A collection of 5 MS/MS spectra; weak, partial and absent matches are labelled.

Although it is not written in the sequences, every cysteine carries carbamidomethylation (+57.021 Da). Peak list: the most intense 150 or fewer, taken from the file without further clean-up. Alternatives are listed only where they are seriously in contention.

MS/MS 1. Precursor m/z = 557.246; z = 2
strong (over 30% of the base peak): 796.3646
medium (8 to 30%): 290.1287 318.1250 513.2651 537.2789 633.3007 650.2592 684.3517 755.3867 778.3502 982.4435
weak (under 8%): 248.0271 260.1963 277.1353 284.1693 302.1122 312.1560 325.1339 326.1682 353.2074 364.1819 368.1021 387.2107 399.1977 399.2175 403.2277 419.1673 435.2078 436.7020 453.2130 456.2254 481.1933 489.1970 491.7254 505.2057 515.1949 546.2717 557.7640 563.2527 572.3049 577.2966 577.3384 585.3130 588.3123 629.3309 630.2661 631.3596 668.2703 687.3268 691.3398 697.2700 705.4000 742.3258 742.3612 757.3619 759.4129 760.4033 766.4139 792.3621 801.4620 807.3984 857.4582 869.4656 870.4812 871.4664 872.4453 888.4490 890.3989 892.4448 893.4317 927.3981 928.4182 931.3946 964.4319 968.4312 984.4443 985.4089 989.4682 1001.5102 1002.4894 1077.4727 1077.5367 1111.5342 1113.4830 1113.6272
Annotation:
ion	m/z
y2 +HK	284.17
y3 +D	399.20
y4 +F	546.27
y5 +S	633.30
y6 +Y	796.36
y7 +W	982.44
y7++	491.73
b2 +MW	318.13
b3 +Y	481.19
y6-H2O	778.35
y7-H2O	964.43
b5-H2O	697.27
a2	290.13
prec	1113.48
Best match: MWYSFDHK
Assignment confidence: 0.99
Also possible: none close
Protein match: Sodium/hydrogen exchanger 9 (SLC9A9, Q8IVB4)
Taxon: Homo sapiens

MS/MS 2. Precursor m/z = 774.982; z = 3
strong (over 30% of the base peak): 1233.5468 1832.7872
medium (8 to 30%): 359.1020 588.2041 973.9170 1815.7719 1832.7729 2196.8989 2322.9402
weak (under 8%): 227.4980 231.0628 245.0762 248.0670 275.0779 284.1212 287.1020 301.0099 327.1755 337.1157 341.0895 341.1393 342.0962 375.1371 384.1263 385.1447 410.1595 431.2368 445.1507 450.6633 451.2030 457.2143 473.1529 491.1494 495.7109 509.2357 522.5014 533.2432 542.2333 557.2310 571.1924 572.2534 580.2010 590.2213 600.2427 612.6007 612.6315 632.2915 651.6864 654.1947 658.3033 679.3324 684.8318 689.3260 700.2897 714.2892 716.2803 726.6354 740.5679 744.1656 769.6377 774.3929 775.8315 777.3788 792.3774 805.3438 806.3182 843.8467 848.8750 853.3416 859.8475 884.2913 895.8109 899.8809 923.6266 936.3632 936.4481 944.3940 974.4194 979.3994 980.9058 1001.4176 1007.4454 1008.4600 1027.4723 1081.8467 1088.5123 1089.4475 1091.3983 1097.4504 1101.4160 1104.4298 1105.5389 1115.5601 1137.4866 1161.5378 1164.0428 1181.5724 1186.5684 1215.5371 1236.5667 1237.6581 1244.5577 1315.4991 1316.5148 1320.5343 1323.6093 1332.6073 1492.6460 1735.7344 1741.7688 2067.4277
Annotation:
ion	m/z
y8	1007.45
y10 +PE	1233.55
y11 +V	1332.61
y12 +C	1492.65
y14 +QD	1735.73
y15 +P	1832.77
y16++ +N	973.92
y18++ +SC	1097.45
b4	491.15
b5 +P	588.20
b6 +Q	716.28
b11	1316.51
y4-NH3	533.24
y8-NH3++	495.71
y10-H2O	1215.54
y11-NH3++	658.30
y14-NH3++	859.85
y15-NH3	1815.77
b3-H2O	359.10
b4-H2O	473.15
b5-NH3	571.19
prec	2322.94
int DCV	375.14
int PQDCV	600.24
y16++ 13C	974.42
Best match: ESCNPQDCVPEVDENCKDK
Assignment confidence: 0.99
Also possible: none close
Protein match: Thrombospondin type-1 domain-containing protein 4 (THSD4, Q6ZMP0)
Taxon: Homo sapiens

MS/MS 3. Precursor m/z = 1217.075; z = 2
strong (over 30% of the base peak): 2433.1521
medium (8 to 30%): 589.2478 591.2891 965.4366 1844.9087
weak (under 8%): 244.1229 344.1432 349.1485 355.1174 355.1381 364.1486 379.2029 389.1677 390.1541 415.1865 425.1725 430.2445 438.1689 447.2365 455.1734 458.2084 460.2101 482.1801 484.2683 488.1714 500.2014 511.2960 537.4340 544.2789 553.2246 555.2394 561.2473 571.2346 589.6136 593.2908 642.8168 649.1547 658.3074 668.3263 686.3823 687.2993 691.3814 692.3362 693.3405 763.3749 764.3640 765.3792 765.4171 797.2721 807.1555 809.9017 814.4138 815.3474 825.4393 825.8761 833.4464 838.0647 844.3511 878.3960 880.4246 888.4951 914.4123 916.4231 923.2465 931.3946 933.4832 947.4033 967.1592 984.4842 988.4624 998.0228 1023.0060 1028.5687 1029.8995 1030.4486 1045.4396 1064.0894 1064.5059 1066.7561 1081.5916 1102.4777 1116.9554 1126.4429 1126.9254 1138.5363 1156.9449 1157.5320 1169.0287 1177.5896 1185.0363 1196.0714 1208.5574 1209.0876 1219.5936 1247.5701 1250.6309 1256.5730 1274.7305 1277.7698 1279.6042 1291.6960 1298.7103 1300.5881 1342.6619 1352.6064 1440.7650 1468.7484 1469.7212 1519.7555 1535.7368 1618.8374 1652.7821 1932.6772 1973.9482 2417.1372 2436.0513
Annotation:
ion	m/z
y5	591.29
y6 +T	692.34
y7 +A	763.37
y8 +D	878.40
y9 +S	965.44
y10 +V	1064.51
y11 +L	1177.59
y14 +DNL	1519.76
y15++ +V	809.90
y17 +PE	1844.91
y18 +E	1973.95
y19++ +A	1023.01
b4	389.17
b5 +A	460.21
b6 +E	589.25
b8 +PE	815.35
b9 +V	914.41
b12 +DNL	1256.57
b6-H2O	571.23
b11-NH3	1126.44
b13-NH3	1352.61
b16-H2O	1652.78
prec-NH3++	1208.56
prec	2433.15
int EVD	344.14
int PEVDN	555.24
int PEVDNL	668.33
Best match: ASTEAEPEVDNLLVSDATPDGFR
Assignment confidence: 0.99
Also possible: none close
Protein match: Isoform 5 of Tenascin (TNC, P24821-5)
Taxon: Homo sapiens

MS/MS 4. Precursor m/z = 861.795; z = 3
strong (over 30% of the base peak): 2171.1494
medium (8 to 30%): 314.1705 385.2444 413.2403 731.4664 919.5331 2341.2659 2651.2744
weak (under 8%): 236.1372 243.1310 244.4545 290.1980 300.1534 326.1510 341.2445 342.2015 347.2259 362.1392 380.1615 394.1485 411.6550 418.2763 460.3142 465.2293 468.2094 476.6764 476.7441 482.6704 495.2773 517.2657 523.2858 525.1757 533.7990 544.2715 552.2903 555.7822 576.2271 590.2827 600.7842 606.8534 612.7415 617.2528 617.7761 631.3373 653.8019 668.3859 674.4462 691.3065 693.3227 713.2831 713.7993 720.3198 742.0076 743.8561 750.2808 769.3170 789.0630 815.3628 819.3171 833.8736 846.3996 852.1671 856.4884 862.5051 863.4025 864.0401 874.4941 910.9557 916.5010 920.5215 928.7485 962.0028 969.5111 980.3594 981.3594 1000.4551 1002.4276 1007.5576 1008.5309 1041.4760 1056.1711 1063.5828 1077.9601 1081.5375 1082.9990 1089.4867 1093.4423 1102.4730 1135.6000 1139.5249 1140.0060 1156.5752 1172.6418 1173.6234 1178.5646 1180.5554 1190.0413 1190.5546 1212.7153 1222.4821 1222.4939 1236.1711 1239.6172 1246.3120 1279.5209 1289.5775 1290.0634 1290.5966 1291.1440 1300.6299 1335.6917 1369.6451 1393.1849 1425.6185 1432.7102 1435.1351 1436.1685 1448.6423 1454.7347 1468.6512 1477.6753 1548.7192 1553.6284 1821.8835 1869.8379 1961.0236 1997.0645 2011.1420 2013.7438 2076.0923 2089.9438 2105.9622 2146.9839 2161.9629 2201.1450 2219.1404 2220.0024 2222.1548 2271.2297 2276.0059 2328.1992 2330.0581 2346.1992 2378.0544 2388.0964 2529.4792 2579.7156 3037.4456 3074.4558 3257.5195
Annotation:
ion	m/z
y8	874.49
y11 +PLK	1212.72
y16++	916.50
y17 +E	1961.02
y19 +PL	2171.15
y20++ +V	1135.60
y21 +A	2341.27
b2 +LE	243.13
b3 +A	314.17
b4 +V	413.24
y8-H2O	856.49
a4	385.24
Best match: LEAVPLEFGDYHPLKPITVTESK
Assignment confidence: 0.90
Also possible: none close
Protein match: VPS35 endosomal protein-sorting factor-like (VPS35L, Q7Z3J2)
Taxon: Homo sapiens

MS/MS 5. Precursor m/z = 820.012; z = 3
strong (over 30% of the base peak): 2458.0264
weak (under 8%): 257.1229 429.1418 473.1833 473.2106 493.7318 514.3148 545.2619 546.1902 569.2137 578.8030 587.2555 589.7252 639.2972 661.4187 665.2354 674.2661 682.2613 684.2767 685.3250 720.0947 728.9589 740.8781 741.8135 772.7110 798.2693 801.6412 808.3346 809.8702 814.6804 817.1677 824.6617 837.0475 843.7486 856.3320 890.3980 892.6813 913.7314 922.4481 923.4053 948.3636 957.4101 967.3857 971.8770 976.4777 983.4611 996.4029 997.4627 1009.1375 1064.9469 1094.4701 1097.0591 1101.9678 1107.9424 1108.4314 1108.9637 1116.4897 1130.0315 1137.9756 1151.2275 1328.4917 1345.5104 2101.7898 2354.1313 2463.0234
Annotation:
ion	m/z
y9	976.48
y16++	957.41
b3 +GQA	257.12
b6 +QCH	682.26
b11	1345.51
b15++	856.33
b18 +MVC	2101.79
b19++ +L	1107.94
b6-NH3	665.24
b11-NH3	1328.49
prec	2458.03
Best match: GQAQCHCPENYHGDGMVCLPK
Assignment confidence: 0.60
Also possible: none close

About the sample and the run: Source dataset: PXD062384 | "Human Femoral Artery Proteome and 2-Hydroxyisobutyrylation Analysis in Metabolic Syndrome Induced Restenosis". Species of origin: Homo sapiens. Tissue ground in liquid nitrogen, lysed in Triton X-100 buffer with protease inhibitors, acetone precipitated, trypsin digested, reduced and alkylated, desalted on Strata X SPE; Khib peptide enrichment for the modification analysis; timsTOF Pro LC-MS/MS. Digestion of the proteins employed trypsin. Measured on timsTOF Pro. The peak lists were processed by MaxQuant, which moves fragments of known charge to their 1+ m/z.